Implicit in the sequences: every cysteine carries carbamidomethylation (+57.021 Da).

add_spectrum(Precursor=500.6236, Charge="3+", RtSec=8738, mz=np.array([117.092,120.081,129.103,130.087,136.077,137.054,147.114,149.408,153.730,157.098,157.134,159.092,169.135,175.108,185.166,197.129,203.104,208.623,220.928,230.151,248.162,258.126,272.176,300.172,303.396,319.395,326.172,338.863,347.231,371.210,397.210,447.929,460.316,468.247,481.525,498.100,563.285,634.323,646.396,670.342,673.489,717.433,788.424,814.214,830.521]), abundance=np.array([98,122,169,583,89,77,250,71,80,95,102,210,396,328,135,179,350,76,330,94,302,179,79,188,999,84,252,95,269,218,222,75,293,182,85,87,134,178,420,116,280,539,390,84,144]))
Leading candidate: TTPVEAALAWLVTK
Certainty: 99%
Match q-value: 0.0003 | Protein match: Aminomethyltransferase (Gcst, Q5BII9) | Organism: Drosophila melanogaster | Observed mass: 1498.849 Da | Order taken from the database: P3-A7
Matched peaks: 147.11 (y_1) | 248.16 (y_2) | 347.23 (y_3) | 460.32 (y_4) | 646.40 (y_5) | 717.43 (y_6) | 830.52 (y_7) | 203.10 (b_2) | 670.34 (b_7) | 129.10 (y_1-H2O) | 130.09 (y_1-NH3) | 230.15 (y_2-H2O) | 175.11 (a_2) | 169.14 (int. PV-CO) | 197.13 (int. PV) | 258.13 (int. AW) | 272.18 (int. WL-CO) | 300.17 (int. WL) | 326.17 (int. PVE) | 371.21 (int. LAW) | 397.21 (int. PVEA) | 468.25 (int. PVEAA) | 159.09 (immonium W)

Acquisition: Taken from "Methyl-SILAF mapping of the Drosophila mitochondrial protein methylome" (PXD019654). The sample was sourced from Drosophila melanogaster. Digestion was done with trypsin. These are HCD spectra.